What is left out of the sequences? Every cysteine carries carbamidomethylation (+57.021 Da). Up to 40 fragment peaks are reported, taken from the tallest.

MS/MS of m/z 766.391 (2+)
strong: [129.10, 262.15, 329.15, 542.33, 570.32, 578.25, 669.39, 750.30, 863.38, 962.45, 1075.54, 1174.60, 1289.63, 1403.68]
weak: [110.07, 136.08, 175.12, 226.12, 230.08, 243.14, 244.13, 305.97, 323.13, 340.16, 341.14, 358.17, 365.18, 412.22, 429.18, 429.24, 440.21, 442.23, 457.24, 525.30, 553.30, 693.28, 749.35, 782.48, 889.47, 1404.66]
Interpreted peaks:
962.45 → y9
578.25 → y5
750.30 → y7
863.38 → y8
262.15 → y2
1075.54 → y10
570.32 → b5
1174.60 → y11
1289.63 → y12
329.15 → internal NDV
542.33 → a5
1403.68 → y13
669.39 → b6
693.28 → y6
440.21 → b4-NH3
457.24 → b4
358.17 → b3
243.14 → b2
175.12 → y1
429.24 → a4
553.30 → b5-NH3
442.23 → internal NDVI
226.12 → b2-NH3
341.14 → b3-NH3
340.16 → b3-H2O
782.48 → b7
230.08 → internal ND
Suggested sequence: KNDVIVLGN[Deamidated]SNDSR (tentative, 50%) or KNDVLVLGN[Deamidated]SNDSR (tentative, 50%)

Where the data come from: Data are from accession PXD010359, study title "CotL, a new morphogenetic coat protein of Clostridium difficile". The sample was prepared from Clostridioides difficile 630. Experimental condition: strain: 630; material: spores; extract: total spore proteins, urea 8 M. Protease for the digest: trypsin. For these measurements the instrument was Q Exactive HF and fragmentation was done by HCD.